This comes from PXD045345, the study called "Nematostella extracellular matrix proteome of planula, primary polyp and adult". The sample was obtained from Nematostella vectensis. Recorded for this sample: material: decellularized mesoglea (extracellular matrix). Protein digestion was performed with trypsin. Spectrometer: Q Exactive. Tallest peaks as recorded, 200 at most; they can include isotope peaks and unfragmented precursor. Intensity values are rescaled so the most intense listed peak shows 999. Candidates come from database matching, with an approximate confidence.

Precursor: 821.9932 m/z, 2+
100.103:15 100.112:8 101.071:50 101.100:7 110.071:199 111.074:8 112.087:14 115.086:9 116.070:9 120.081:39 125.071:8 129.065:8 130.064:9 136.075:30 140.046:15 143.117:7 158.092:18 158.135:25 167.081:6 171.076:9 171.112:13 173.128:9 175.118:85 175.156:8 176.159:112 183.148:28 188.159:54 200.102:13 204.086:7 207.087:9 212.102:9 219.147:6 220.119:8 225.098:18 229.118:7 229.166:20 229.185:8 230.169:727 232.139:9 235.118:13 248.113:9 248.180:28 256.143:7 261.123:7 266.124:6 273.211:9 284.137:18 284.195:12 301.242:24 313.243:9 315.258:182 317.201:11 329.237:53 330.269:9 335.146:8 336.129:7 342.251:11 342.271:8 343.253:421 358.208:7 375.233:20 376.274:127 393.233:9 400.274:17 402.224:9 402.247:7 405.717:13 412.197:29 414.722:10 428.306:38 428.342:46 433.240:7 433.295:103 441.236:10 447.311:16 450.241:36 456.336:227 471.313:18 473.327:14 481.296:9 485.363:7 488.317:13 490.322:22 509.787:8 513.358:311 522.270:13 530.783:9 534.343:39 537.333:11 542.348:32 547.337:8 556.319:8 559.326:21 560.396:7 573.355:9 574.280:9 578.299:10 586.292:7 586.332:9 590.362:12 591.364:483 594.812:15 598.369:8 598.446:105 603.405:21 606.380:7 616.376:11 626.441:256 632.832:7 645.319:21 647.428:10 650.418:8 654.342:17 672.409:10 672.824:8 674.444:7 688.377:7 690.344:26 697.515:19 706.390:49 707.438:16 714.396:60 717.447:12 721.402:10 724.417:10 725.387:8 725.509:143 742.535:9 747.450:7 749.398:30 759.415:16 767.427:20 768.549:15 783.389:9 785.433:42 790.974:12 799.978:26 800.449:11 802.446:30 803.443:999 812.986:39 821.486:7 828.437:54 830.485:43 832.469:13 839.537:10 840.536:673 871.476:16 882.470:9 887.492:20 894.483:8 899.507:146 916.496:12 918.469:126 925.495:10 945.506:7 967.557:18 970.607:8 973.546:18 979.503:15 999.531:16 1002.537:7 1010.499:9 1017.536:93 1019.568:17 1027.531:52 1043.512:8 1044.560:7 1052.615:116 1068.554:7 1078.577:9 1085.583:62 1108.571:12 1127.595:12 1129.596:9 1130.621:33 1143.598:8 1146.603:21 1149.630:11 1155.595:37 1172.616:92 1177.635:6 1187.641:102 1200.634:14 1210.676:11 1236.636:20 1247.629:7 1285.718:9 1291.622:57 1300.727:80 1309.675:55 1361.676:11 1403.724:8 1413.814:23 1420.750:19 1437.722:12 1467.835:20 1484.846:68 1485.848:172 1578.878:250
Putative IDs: {"[TMT6plex]-LLGIVDPN[Deamidated]GTGK[TMT6plex]": "99%"}
Modified residues: a TMT 6/10/11-plex tag on the N-terminus, deamidation on N8 and a TMT 6/10/11-plex tag on K12 | Elemental formula: C68[13C]8H129N15[15N]2O22 | Mass error: +0.7 ppm | Backbone bonds with an ion: 11 of 11
Peaks accounted for: 376.274 y1, 433.295 y2, 534.343 y3, 591.364 y4, 706.390 y5, 803.443 y6, 402.224 y6++, 918.469 y7, 1017.536 y8, 1130.621 y9, 1187.641 y10, 1300.727 y11, 343.253 b1, 456.336 b2, 513.358 b3, 626.441 b4, 725.509 b5, 840.536 b6, 1052.615 b8, 1210.676 b10, 573.355 y4-H2O, 688.377 y5-H2O, 785.433 y6-H2O, 999.531 y8-H2O, 315.258 a1, 428.342 a2, 485.363 a3, 598.446 a4, 697.515 a5, 812.986 parent-H2O++, 143.117 internal-LG-CO, 171.112 internal-LG, 284.195 internal-LGI, 230.169 tag ion